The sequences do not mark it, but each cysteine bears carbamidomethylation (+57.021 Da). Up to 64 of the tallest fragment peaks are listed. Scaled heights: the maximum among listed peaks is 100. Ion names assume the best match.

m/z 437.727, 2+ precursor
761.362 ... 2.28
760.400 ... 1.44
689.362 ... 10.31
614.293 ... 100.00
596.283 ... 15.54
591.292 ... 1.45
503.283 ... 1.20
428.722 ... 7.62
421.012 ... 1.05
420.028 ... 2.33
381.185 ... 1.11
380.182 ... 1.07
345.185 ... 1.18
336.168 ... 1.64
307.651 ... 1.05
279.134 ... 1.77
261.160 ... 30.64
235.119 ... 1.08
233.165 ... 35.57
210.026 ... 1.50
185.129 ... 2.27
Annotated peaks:
mz,ion
279.134,y2
380.182,y3
614.293,y5
307.651,y5++
761.362,y6
381.185,y6++
261.160,b2
596.283,y5-H2O
233.165,a2
428.722,precursor-H2O++
235.119,internal PH
336.168,internal PHT
Best match: IFPHTPY (confidence 90%)
PTMs: none; Chemical formula: C44H59N9O10; Explained intensity: 90%; Bonds covered: 4 of 6; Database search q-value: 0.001; Protein: Large ribosomal subunit protein uL16 (rplP, Q99S28); Taxon: Staphylococcus aureus; Neutral mass: 873.439 Da; Specificity: one end was not made by the enzyme; Order taken from the database: P3-H4, P6-Y7

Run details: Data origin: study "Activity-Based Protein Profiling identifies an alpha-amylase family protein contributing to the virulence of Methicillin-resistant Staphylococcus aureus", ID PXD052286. Taxonomy: Staphylococcus aureus. Experimental condition: strain: USA300 JE2; material: cells; medium: tryptic soy agar with 100 mM MgCl2; time: 24 h growth; extract: streptavidin enrichment of probe-labelled proteins. For digestion, trypsin was used. Fragmentation by CID; spectra measured on LTQ Orbitrap.